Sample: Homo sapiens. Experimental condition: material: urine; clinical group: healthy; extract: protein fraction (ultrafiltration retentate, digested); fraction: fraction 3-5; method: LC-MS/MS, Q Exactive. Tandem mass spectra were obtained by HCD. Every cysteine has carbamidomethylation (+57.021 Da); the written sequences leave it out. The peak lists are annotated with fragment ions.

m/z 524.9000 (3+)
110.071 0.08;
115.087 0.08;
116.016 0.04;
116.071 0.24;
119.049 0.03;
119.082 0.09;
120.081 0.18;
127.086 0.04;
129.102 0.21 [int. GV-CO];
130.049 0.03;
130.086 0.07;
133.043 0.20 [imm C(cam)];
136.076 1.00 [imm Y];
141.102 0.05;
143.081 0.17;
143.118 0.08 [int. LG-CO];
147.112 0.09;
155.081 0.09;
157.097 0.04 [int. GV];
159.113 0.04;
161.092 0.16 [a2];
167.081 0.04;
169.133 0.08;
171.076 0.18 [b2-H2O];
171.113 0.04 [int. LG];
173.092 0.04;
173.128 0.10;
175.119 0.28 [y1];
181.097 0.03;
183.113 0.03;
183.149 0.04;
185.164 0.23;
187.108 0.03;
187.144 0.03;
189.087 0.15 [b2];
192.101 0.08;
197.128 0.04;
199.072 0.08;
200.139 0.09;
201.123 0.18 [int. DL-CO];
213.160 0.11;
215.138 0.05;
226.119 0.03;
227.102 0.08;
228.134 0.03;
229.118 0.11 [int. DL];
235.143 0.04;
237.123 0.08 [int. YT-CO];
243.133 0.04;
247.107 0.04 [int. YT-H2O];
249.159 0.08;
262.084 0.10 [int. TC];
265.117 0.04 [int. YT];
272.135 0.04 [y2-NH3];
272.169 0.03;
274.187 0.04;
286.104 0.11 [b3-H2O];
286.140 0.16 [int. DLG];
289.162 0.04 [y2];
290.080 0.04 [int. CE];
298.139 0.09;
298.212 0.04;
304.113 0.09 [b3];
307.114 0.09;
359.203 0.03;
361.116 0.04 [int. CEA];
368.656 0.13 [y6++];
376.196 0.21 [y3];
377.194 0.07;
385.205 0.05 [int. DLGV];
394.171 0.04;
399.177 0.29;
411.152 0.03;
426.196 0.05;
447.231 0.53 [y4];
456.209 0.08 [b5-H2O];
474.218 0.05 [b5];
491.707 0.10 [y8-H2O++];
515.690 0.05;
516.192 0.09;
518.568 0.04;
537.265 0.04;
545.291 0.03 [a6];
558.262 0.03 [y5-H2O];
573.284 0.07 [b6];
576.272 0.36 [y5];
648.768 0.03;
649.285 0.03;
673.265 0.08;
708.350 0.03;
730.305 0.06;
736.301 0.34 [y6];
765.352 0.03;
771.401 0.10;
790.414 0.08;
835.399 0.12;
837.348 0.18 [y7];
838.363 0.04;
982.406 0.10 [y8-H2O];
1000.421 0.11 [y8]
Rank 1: STDLGVYTCEASNR
Probability: 0.90
Other candidates: none in contention
PTMs: only the fixed ones
Formula: C63H101N19O26S
Calculated monoisotopic mass: 1571.6886 Da
Error: -6.6 ppm
Share of listed intensity explained: 57%
Precursor neutral mass: 1571.678 Da
Residues the ladder does not order: S1-T2, L4-G5